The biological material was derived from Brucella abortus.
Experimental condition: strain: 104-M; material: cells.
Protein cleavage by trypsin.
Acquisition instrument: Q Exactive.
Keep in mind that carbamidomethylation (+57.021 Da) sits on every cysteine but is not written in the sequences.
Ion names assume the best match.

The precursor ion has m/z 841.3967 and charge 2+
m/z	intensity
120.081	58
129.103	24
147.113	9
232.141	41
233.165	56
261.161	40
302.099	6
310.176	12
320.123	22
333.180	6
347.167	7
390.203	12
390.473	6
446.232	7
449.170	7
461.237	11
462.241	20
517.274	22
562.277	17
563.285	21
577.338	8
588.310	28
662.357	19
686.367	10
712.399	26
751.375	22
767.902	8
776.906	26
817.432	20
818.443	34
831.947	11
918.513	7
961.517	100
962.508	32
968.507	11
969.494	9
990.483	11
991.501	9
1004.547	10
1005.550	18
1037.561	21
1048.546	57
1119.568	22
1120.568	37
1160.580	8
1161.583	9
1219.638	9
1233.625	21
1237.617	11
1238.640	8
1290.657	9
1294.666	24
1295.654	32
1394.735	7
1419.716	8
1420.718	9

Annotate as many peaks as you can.
120.081 imm. F, 232.141 y2, 302.099 GDE internal, 320.123 b3, 347.167 y3, 446.232 y4, 449.170 b4, 461.237 SPLY internal, 517.274 y5, 588.310 y6, 751.375 y7, 961.517 y9, 1048.546 y10, 1233.625 y12

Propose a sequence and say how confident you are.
{"FGDEGQSPLYAAVDGR": "high"}